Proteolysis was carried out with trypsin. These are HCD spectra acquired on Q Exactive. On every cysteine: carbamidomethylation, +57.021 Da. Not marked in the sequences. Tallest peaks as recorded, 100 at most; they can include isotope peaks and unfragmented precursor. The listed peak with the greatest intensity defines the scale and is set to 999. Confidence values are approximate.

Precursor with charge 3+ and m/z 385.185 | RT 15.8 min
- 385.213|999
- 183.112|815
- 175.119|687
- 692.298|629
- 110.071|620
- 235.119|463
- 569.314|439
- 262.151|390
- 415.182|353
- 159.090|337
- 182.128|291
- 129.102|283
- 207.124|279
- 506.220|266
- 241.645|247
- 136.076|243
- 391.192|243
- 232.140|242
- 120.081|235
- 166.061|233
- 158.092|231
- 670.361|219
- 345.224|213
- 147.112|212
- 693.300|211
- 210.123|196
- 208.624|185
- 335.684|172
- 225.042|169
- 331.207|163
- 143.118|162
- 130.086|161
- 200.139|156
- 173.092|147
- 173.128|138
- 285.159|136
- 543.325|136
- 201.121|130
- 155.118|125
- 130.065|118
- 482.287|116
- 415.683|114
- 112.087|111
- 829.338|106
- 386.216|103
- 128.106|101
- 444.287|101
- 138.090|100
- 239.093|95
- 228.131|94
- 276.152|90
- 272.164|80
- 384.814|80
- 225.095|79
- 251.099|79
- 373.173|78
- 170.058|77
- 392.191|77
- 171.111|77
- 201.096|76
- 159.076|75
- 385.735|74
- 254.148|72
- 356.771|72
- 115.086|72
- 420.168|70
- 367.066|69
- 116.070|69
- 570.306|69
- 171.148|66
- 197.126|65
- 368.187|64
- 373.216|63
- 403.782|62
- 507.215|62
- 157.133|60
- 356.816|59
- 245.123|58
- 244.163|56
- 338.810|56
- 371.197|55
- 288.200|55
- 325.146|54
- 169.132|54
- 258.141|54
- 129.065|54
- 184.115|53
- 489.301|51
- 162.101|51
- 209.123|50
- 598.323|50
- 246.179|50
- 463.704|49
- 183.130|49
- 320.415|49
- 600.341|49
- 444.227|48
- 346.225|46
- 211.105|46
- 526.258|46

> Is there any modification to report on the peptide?
None.

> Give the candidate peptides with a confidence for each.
{"QVPHWDESR": "99%"}

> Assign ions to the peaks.
* 175.119 = y1
* 692.298 = y5
* 110.071 = imm H
* 262.151 = y2
* 415.182 = y6(2+)
* 159.090 = imm W
* 506.220 = y4
* 391.192 = y3
* 158.092 = y1-NH3
* 693.300 = y5+i
* 210.123 = b2-H2O
* 200.139 = a2
* 415.683 = y6(2+)+i
* 112.087 = imm R-NH3
* 228.131 = b2
* 373.173 = b6-H2O(2+)
* 245.123 = y2-NH3
* 463.704 = y7(2+)
* 211.105 = b2-NH3

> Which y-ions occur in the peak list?
y1, y2, y3, y4, y5, y6 and y7.